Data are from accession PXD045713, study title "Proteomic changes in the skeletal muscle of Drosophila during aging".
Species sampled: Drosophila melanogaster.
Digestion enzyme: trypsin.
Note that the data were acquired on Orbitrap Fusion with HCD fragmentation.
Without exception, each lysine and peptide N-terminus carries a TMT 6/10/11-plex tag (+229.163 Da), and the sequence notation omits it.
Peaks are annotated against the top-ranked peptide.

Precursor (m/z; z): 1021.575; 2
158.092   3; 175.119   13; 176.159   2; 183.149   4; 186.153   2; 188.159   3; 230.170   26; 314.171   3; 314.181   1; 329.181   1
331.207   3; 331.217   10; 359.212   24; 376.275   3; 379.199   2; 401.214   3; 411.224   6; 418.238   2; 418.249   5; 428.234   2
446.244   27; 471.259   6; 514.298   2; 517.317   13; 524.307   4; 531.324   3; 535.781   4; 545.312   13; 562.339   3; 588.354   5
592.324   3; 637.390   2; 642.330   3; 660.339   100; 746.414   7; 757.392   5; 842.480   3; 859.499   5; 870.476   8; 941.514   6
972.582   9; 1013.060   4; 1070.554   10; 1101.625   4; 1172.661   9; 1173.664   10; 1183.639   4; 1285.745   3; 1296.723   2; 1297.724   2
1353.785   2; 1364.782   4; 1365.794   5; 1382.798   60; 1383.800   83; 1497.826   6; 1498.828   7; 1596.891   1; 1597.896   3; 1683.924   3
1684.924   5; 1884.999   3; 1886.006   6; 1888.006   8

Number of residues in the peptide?
The peptide is 17 residues long.

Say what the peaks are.
y1 +R = 175.12, y3 +GV = 331.21, y4 +S = 418.24, y5 +L = 531.32, y7 +SQ = 746.41, y8 +L = 859.50, y9 +L = 972.58, y10 +E = 1101.63, y11 +A = 1172.66, y12 +I = 1285.75, y13 +P = 1382.80, y14 +D = 1497.83, y15 +V = 1596.89, y16 +S = 1683.92, b1 +E = 359.21, b2 +S = 446.24, b3 +V = 545.31, b4 +D = 660.34, b5 +P = 757.39, b6 +I = 870.48, b7 +A = 941.51, b8 +E = 1070.55, b9 +L = 1183.64, b10 +L = 1296.72, y1-NH3 = 158.09, y3-NH3 = 314.18, y4-NH3 = 401.21, y5-NH3 = 514.30, y13-H2O = 1364.78, b2-H2O = 428.23, b4-H2O = 642.33, a1 = 331.22, a2 = 418.25, a3 = 517.32, a6 = 842.48, prec-NH3^2+ = 1013.06, int. IAE = 314.17, int. LSQ = 329.18, int. PIAE = 411.22, int. PIAEL = 524.31, int. PIAELL = 637.39, whole tag = 230.17, y11 isotope = 1173.66, b10 isotope = 1297.72, y13-H2O isotope = 1365.79, y13 isotope = 1383.80, y14 isotope = 1498.83, y16 isotope = 1684.92

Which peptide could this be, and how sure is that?
ESVDPIAELLSQLSGVR (confident)